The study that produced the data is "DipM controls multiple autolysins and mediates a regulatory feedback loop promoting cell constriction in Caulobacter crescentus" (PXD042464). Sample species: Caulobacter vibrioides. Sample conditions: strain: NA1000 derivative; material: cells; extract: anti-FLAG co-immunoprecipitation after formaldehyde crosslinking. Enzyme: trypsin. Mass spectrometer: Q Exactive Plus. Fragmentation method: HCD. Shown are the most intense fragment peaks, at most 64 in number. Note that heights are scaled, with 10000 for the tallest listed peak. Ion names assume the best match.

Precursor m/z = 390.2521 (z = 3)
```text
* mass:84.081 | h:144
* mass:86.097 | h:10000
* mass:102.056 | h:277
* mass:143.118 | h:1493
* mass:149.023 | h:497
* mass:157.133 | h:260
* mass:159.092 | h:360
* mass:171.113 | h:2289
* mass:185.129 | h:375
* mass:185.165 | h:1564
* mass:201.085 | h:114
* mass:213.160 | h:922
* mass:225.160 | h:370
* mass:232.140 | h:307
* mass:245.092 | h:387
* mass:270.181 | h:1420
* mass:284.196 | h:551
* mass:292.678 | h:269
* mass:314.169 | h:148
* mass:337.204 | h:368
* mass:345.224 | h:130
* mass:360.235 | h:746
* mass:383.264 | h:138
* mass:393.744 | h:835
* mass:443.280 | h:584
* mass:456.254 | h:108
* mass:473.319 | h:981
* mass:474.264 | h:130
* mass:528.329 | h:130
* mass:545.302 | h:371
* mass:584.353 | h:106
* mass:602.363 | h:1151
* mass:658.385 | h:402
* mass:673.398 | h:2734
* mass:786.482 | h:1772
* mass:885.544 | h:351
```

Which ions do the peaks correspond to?
immonium L/I 86.10 | y6 673.40 | b2 171.11 | y7 786.48 | int LV-28 185.17 | a2 143.12 | int GLV 270.18 | y5 602.36 | y4 473.32 | int LV 213.16 | y7^2+ 393.74 | y3 360.24 | y8^2+ 443.28 | b3 284.20 | int LA 185.13 | y6^2+ 337.20 | y8 885.54 | immonium E 102.06 | y5-18^2+ 292.68 | int LA-28 157.13 | int LAE 314.17 | immonium K-17 84.08 | b4 383.26 | y10^2+ 528.33 | int AE 201.09 | int EIGR 456.25 | y5-18 584.35

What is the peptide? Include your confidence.
  LGLVLAEIGRK 0.99